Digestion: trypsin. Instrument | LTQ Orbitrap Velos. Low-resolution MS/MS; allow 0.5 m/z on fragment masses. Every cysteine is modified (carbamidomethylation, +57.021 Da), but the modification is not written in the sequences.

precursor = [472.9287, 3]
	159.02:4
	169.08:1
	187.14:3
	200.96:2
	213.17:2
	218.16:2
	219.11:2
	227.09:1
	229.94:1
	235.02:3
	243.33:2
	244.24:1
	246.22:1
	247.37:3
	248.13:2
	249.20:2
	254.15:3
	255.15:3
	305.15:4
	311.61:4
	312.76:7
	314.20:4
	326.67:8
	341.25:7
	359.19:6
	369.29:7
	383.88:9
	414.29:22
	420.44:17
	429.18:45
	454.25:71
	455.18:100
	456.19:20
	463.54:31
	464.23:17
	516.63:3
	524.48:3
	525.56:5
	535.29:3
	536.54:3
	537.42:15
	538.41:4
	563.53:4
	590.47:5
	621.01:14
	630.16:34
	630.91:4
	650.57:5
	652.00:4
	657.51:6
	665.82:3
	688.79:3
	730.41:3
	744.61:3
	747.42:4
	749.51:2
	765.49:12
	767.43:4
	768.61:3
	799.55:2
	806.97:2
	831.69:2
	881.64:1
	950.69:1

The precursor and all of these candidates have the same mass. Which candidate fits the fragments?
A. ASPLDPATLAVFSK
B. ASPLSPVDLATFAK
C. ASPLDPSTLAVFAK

Choice B (ASPLSPVDLATFAK). Matches among the b and y ions: 6 for A, 11 for B and 8 for C.

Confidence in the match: 0.99
Peaks accounted for:
630.16 → y12++
537.42 → y5
621.01 → y12-H2O++
765.49 → y7
369.29 → b4
341.25 → a4
650.57 → y6
538.41 → y5 iso1
767.43 → b8